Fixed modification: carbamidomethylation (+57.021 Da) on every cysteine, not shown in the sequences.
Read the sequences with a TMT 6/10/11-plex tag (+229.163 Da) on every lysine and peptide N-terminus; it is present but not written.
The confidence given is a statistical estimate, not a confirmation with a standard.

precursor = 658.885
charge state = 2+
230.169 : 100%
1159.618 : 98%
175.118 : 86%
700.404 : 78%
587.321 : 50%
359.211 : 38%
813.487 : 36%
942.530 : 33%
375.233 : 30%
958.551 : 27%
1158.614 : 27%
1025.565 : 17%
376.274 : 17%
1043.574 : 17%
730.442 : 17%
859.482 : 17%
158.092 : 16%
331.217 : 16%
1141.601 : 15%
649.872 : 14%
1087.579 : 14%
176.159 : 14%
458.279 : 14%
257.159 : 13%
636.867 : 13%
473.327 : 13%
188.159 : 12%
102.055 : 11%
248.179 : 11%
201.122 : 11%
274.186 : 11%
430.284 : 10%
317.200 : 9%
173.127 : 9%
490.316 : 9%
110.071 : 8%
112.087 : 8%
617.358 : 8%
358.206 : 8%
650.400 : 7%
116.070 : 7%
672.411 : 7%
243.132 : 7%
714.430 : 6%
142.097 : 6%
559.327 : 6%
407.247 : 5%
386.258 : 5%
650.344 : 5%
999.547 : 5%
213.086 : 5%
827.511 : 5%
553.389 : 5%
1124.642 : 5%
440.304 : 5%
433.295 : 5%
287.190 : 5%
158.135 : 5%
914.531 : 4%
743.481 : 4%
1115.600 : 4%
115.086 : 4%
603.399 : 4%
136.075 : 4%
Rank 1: EVEIIETVR
Certainty: 99%
Elemental formula: C55[13C]4H102N13[15N]O19
Calculated monoisotopic mass: 1315.7550 Da
Intensity explained: 67%
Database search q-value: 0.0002
From protein: Major vault protein (NEMVEDRAFT_v1g190506, A7SJL4)
Residues: 160-168
Organism: Nematostella vectensis
Fragment assignments: 175.12 [y1], 274.19 [y2], 375.23 [y3], 617.36 [y5], 730.44 [y6], 859.48 [y7], 958.55 [y8], 359.21 [b1], 458.28 [b2], 587.32 [b3], 700.40 [b4], 813.49 [b5], 942.53 [b6], 1043.57 [b7], 158.09 [y1-17], 257.16 [y2-17], 358.21 [y3-17], 1025.57 [b7-18], 1124.64 [b8-18], 331.22 [a1], 430.28 [a2], 559.33 [a3], 672.41 [a4], 914.53 [a6], 649.87 [p-18(2+)], 173.13 [internal-TV-28], 201.12 [internal-TV], 243.13 [internal-EI], 102.06 [imm(E)], 112.09 [imm(R-17)], 230.17 [whole tag]

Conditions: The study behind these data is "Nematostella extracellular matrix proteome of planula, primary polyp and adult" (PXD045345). Sample from Nematostella vectensis. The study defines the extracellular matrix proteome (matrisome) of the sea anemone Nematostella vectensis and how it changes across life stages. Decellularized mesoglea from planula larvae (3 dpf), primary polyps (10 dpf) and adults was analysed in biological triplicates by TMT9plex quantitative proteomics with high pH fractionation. The digest was prepared with trypsin. Analysis was carried out on Q Exactive.